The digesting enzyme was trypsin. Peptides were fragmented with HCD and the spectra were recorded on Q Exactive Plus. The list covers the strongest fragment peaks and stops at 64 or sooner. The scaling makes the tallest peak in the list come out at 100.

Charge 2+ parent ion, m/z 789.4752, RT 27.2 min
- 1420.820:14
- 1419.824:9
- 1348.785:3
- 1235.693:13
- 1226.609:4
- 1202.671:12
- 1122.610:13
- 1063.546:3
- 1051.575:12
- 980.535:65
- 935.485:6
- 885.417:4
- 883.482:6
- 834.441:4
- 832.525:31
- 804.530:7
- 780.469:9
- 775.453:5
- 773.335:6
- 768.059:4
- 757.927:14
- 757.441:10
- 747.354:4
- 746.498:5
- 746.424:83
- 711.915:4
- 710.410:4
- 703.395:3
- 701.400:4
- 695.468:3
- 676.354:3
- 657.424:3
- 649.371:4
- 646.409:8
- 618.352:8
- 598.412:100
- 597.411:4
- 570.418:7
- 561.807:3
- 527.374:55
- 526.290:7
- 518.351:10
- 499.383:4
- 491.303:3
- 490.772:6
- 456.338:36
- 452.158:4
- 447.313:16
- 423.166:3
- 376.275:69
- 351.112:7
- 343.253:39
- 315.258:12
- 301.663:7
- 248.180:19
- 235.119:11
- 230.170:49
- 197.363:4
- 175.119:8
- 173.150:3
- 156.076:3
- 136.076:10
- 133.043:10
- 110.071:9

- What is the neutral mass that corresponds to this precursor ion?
  The value is 1576.936 Da, the product of (m/z − 1.00728) and 2.

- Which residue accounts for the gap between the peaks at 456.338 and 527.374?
  The separation is 71.036, consistent with alanine (A) at residue mass 71.037.

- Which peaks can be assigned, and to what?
  376.275 = y1; 491.303 = y2; 649.371 = y4; 746.424 = y5; 883.482 = y6; 980.535 = y7; 490.772 = y7++; 1051.575 = y8; 526.290 = y8++; 1122.610 = y9; 561.807 = y9++; 1235.693 = y10; 618.352 = y10++; 343.253 = b1; 456.338 = b2; 527.374 = b3; 598.412 = b4; 695.468 = b5; 832.525 = b6; 1202.671 = b10; 315.258 = a1; 499.383 = a3; 570.418 = a4; 804.530 = a6; 780.469 = parent-H2O++; 235.119 = PH internal; 110.071 = imm. H; 230.170 = tag ion

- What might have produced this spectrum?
  [TMT6plex]-LLAAPHPGTDK[TMT6plex]
Reliability: 99%
Could also be: -

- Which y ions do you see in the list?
  y1, y2, y4, y5, y6, y7, y8, y9 and y10.

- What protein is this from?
  Aminodeoxychorismate lyase (E8L03_08820, A0ABX6NFM4), residues 15 to 25; it is shared, with other genes numbering 1.